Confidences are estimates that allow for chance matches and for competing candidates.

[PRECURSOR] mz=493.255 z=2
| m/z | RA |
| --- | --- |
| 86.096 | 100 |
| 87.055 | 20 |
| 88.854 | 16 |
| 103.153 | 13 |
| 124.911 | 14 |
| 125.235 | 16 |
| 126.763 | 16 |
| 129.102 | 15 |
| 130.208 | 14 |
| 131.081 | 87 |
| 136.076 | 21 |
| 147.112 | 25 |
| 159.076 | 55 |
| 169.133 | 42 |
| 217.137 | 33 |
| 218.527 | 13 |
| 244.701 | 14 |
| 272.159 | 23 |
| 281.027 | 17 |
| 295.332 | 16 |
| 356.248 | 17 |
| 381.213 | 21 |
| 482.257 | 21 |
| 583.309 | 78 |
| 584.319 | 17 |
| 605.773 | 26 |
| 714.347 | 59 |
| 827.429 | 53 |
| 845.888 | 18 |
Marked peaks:
147.112 → y1
381.213 → y3
482.257 → y4
583.309 → y5
714.347 → y6
827.429 → y7
159.076 → b2
272.159 → b3
129.102 → y1-H2O
131.081 → a2
86.096 → immonium L/I
136.076 → immonium Y
Candidates, best first:
1) SALMTTAYK, 99%
Modified residues: none | Monoisotopic mass: 984.4950 Da | Share of listed intensity explained: 63% | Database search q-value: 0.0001 | Order taken from the database: S1-A2, A7-Y8

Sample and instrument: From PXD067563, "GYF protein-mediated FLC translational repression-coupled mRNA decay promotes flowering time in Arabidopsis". The sample comes from Arabidopsis thaliana. Sample details: material: seedlings; time: 1 week old; genotype: wild type; treatment: GFP-Trap pull-down; extract: GFP-Trap immunoprecipitate, on-bead digest. Digestion enzyme: trypsin. Which instrument and fragmentation? Orbitrap Eclipse and HCD.